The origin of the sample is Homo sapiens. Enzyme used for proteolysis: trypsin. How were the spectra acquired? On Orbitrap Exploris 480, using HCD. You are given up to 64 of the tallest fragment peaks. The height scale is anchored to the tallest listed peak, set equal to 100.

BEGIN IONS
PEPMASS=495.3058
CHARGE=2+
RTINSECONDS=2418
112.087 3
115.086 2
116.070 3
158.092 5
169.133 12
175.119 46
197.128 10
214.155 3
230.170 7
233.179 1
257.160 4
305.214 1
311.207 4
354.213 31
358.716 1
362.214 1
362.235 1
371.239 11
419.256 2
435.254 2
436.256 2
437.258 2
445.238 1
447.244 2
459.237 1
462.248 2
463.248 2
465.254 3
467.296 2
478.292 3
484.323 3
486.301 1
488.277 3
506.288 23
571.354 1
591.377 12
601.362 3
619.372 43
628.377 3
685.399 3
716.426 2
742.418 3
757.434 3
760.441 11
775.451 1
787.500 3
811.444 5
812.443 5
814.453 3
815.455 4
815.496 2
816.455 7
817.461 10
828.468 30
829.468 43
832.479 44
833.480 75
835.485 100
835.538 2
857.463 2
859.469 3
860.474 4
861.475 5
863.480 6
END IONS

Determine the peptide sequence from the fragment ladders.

The precursor, m/z 495.3058 with charge state 2+, has neutral mass 988.597 Da.

y series, read from the C-terminus, starting from water plus a proton (19.018):
y1 175.119: +156.101 = R
y3 371.239: +196.120 = a mass that would fit P + V
y4 484.323: +113.084 = L/I
y5 571.354: +87.031 = S
y6 628.377: +57.023 = G
Beyond the last y ion, up to the whole peptide (MH+): 361.23 = G with the terminal +304.21

Starting from a proton (1.007), the b series reads from the N-terminus:
b1 362.235: +361.228 = G with the terminal +304.21
b2 419.256: +57.021 = G
b3 506.288: +87.032 = S
b4 619.372: +113.084 = L/I
b5 716.426: +97.054 = P
b6 815.496: +99.070 = V
From the final b ion to the whole peptide (MH+ minus water): 156.10 = R

Peptide: (+304.21)-GGSLPVR | calculated mass: 988.599 Da. The masses do not tell L from I, so that choice is not read from the ladders.

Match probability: 99%
Ion assignments: 175.119 -> y1 | 371.239 -> y3 | 484.323 -> y4 | 571.354 -> y5 | 628.377 -> y6 | 362.235 -> b1 | 419.256 -> b2 | 506.288 -> b3 | 619.372 -> b4 | 716.426 -> b5 | 815.496 -> b6 | 158.092 -> y1-17 | 257.160 -> y2-17 | 354.213 -> y3-17 | 467.296 -> y4-17 | 488.277 -> b3-18 | 601.362 -> b4-18 | 478.292 -> a3 | 591.377 -> a4 | 787.500 -> a6 | 486.301 -> precursor-18^2 | 112.087 -> imm R-17 | 305.214 -> whole tag